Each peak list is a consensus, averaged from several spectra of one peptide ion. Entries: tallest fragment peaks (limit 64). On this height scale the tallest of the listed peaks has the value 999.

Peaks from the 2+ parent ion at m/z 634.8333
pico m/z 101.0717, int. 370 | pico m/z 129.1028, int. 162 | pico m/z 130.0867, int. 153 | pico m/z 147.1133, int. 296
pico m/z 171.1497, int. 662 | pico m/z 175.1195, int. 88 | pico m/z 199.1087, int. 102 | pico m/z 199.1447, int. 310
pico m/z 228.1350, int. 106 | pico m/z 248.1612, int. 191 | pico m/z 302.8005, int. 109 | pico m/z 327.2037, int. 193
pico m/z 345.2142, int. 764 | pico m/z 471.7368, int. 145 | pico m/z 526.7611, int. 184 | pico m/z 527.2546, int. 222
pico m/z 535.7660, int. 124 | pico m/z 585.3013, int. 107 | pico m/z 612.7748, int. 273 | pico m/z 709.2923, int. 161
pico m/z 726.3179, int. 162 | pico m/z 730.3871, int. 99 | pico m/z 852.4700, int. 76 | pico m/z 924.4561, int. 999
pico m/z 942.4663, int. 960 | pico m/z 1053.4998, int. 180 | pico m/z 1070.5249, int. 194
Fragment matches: 147.1133 is y1, 248.1612 is y2, 345.2142 is y3, 730.3871 is y6, 942.4663 is y8, 471.7368 is y8(2+), 1070.5249 is y9, 535.7660 is y9(2+), 585.3013 is y10(2+), 199.1447 is b2, 327.2037 is b3, 924.4561 is b8, 129.1028 is y1-18, 130.0867 is y1-17, 1053.4998 is y9-17, 526.7611 is y9-18(2+), 527.2546 is y9-17(2+), 171.1497 is a2, 199.1087 is int PT, 228.1350 is int VQ, 101.0717 is imm Q
Best match: VVQPDRNDPTK (0.99)
Chemical formula: C53H89N17O19
Monoisotopic mass: 1267.6521 Da
Residues the ladder does not order: P4-D5, R6-D8

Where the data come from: Material from Escherichia coli was analysed. Fragmentation type: HCD.